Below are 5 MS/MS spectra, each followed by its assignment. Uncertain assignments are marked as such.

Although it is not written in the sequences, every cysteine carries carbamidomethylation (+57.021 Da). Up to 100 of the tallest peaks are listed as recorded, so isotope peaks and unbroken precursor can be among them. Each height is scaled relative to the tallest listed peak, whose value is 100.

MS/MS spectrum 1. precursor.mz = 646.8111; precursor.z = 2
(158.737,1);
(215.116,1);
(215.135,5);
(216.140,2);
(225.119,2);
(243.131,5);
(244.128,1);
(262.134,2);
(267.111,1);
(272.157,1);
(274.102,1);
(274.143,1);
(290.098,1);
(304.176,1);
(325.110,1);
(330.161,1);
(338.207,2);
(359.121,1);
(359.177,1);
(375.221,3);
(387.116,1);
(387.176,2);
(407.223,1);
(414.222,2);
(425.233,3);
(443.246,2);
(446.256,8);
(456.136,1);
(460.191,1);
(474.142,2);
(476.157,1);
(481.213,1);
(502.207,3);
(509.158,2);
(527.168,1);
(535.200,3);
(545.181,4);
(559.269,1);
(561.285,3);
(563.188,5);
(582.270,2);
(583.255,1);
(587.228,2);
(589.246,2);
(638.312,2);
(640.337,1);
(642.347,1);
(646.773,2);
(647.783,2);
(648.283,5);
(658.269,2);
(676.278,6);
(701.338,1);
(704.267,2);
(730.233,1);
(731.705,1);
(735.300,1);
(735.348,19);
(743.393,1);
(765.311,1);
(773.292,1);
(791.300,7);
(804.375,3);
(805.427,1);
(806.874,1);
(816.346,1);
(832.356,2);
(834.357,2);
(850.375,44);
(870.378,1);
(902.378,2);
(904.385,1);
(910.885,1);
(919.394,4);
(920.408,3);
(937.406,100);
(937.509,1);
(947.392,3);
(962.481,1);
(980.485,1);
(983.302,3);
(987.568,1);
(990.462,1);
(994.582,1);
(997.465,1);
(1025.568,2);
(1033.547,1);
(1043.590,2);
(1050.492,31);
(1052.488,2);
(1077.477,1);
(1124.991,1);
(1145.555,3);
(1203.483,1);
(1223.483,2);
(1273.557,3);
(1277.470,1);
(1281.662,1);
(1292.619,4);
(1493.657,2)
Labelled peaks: no assignments
Top hit: unassigned
Measured neutral mass: 1291.608 Da

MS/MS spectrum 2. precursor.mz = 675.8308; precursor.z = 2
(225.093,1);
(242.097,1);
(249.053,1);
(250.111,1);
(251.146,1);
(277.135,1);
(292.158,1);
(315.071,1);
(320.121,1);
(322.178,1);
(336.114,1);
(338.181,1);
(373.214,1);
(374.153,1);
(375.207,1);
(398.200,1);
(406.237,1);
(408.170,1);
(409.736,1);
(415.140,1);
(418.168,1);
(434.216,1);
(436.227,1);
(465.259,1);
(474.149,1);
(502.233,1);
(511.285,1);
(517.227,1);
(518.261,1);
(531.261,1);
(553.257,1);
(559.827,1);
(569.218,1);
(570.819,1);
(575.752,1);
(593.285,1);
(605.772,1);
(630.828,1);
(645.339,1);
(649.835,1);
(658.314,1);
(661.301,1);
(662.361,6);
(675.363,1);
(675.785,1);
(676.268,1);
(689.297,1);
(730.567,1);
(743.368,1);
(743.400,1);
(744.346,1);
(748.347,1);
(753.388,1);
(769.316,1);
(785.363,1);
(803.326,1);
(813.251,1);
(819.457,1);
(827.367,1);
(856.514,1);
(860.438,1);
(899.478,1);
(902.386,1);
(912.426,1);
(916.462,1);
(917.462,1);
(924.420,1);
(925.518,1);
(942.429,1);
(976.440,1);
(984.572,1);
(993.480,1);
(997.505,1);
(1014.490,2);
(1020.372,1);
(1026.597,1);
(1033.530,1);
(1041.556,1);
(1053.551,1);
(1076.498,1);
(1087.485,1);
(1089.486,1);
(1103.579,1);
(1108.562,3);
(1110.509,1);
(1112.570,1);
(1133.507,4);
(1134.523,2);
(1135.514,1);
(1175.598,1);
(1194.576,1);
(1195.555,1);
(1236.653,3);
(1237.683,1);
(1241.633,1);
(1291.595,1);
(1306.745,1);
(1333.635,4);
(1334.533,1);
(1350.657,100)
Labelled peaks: y2+ +YR = 338.181, y5+ +PIN = 662.361, y6++ +R = 409.736, b4+ = 418.168, b6+ +DR = 689.297, y3-H2O+ = 434.216, y5-NH3+ = 645.339, y7-NH3+ = 916.462, y8-NH3+ = 1076.498, y9-NH3+ = 1133.507, b7-NH3+ = 769.316, p+ = 1350.657
Top hit: SIGCDRPINYR (low)
Measured neutral mass: 1349.647 Da

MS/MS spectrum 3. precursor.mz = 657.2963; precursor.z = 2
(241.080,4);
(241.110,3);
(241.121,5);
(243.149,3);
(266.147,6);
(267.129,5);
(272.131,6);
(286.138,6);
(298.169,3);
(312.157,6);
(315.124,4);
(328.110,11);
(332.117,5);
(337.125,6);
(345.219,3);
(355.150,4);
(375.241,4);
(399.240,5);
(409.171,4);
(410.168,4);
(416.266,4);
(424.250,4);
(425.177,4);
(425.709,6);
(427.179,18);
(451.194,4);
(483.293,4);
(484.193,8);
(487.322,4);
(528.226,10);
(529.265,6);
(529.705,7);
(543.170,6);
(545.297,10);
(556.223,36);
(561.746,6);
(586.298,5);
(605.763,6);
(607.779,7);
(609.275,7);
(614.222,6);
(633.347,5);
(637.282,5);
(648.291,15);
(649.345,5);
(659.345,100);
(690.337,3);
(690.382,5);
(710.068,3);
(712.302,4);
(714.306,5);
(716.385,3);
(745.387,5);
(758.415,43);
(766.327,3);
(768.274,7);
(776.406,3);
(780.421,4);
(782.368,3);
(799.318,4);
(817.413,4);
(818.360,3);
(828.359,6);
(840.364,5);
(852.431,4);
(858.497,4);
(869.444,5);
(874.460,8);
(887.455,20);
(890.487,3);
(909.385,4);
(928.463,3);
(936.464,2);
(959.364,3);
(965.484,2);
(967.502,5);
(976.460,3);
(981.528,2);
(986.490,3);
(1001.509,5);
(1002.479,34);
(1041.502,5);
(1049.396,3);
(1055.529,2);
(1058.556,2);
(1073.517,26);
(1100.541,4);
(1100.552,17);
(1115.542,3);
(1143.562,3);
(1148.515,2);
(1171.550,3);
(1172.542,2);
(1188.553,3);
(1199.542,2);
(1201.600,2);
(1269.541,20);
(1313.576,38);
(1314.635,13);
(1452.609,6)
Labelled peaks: no assignments
Top hit: none found
Measured neutral mass: 1312.578 Da

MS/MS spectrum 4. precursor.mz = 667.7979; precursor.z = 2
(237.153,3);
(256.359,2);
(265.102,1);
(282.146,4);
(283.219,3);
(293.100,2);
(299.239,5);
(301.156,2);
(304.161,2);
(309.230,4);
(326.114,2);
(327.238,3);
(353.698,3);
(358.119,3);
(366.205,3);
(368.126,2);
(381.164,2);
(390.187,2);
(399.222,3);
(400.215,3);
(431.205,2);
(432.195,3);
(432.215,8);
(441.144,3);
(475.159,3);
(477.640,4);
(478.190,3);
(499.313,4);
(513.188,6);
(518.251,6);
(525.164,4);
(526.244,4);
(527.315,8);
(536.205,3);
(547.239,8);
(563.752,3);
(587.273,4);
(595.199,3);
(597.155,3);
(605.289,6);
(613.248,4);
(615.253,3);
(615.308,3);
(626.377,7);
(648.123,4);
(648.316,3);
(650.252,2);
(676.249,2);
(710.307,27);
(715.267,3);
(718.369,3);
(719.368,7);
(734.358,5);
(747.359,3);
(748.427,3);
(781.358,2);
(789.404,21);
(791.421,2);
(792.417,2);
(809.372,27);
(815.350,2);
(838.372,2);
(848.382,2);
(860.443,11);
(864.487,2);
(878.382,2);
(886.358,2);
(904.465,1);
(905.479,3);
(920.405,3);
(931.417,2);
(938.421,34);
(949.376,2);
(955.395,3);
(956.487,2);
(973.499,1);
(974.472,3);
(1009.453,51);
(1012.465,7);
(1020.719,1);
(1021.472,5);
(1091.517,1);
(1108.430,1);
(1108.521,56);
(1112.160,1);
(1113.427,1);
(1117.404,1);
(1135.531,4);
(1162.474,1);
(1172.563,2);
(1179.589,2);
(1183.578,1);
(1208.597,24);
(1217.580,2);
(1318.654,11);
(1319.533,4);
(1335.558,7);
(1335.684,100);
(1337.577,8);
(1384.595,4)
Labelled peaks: no assignments
Top hit: unassigned
Measured neutral mass: 1333.581 Da

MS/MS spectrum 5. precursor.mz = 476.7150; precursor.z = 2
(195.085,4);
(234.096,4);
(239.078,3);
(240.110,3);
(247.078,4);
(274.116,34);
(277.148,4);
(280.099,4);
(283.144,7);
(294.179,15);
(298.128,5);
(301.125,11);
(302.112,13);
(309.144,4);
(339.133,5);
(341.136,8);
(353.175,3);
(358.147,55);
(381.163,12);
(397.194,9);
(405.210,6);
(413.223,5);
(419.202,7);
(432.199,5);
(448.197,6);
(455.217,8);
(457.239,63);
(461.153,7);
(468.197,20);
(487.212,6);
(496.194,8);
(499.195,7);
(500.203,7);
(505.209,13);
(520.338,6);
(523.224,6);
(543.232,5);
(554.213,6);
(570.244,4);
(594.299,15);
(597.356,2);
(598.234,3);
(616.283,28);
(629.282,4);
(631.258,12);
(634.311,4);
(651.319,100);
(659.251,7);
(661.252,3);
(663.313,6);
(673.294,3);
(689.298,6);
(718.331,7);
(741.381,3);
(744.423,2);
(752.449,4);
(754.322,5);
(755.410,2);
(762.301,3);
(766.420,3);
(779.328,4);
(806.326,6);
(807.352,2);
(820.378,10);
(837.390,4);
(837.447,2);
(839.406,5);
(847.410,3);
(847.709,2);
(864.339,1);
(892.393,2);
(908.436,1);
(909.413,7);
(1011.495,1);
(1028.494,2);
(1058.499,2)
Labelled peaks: y2+ +FK = 294.179, y3+ +Y = 457.239, y4+ +H = 594.299, y5+ +G = 651.319, y6+ +W = 837.390, y6++ = 419.202, b2+ +DW = 302.112, b4+ +GH = 496.194, b5+ +Y = 659.251, b6+ +F = 806.326, y6-NH3+ = 820.378, a2+ = 274.116, a5+ = 631.258, p-NH3++ = 468.197, int GH = 195.085, int HY = 301.125, int GHY = 358.147, int WGH = 381.163, int HYF = 448.197
Top hit: DWGHYFK (fairly high)
Modifications: none | Formula: C47H57N11O11 | Error: -8.9 ppm | Measured neutral mass: 951.415 Da

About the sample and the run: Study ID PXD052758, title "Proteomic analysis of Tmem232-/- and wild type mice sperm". Organism of origin: Mus musculus. Sperm lysed in 8 M urea with protease inhibitors, sonicated, BCA-quantified, trypsin-digested, TMT-labelled; UPLC coupled to timsTOF Pro; MaxQuant search against UniProt mouse. The digesting enzyme was trypsin. The mass spectrometer used for acquisition was timsTOF Pro. Multiply charged fragments may be listed at their singly charged m/z, since the data were charge-deconvoluted.